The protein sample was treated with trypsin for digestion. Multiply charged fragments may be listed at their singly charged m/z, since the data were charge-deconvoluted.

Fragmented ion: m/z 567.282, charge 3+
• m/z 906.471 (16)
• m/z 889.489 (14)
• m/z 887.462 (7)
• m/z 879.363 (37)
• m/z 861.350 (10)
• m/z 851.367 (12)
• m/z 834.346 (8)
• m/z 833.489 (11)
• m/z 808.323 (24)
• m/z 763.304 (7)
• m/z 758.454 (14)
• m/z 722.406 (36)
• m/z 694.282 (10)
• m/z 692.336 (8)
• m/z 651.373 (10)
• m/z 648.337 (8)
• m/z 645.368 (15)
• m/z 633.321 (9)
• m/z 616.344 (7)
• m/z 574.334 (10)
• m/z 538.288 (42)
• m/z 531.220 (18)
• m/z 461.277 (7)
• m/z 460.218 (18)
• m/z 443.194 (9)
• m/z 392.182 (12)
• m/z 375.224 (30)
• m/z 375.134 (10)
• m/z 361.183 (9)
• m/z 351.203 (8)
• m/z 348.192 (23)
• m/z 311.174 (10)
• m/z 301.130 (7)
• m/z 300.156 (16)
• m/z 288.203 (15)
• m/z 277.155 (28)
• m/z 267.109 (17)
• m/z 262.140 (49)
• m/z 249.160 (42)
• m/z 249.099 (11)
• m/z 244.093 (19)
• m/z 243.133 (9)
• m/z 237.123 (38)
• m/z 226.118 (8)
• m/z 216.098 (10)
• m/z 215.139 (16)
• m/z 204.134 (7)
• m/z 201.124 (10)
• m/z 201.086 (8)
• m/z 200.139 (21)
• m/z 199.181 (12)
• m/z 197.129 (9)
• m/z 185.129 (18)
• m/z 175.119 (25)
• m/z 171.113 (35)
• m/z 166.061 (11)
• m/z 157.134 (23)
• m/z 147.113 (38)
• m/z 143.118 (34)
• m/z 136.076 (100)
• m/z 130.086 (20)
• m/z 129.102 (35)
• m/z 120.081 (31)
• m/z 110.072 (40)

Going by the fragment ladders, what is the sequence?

For precursor m/z 567.282 and charge 3+: neutral mass 1698.824 Da.

The y ions, taken from the C-terminus, build up from water plus a proton (19.018):
y1 147.113: +128.095 = K
y2 262.140: +115.027 = D
y3 375.224: +113.084 = L/I
y4 538.288: +163.064 = Y
y5 651.373: +113.085 = L/I
y6 722.406: +71.033 = A
Between the last y ion and the whole peptide (MH+): 977.43 = unidentified residues

Take a proton (1.007) as the start and read the b series from the N-terminus:
b? 531.220: +530.213 = unidentified residues
b? 694.282: +163.062 = Y
b? 808.323: +114.041 = N
b? 879.363: +71.040 = A

From b 879.363, y 722.406 and the neutral mass: 99.07 = V

Putting the steps together: [530.213]YNAVALYLDK. This is not a full sequence. Each L may be isoleucine.

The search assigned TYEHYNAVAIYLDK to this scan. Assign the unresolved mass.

530.213 = TYEH (calculated 530.213)
Total: 1698.825 Da calculated, 1698.824 Da from the precursor.

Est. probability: 0.99
Peak labels: 110.072 -> imm(H), 129.102 -> y1-H2O+, 130.086 -> y1-NH3+, 136.076 -> imm(Y), 143.118 -> internal AV-CO, 147.113 -> y1+, 157.134 -> internal AI-CO, 171.113 -> internal AV, 185.129 -> internal AI, 237.123 -> a2+, 249.099 -> internal EH-H2O, 249.160 -> internal IY-CO, 262.140 -> y2+, 267.109 -> internal EH, 277.155 -> internal IY, 301.130 -> internal HY, 348.192 -> internal AIY, 375.224 -> y3+, 392.182 -> internal YLD, 461.277 -> internal AIYL, 531.220 -> b4+, 538.288 -> y4+, 651.373 -> y5+, 694.282 -> b5+, 722.406 -> y6+, 808.323 -> b6+, 851.367 -> a7+, 861.350 -> b7-H2O+, 879.363 -> b7+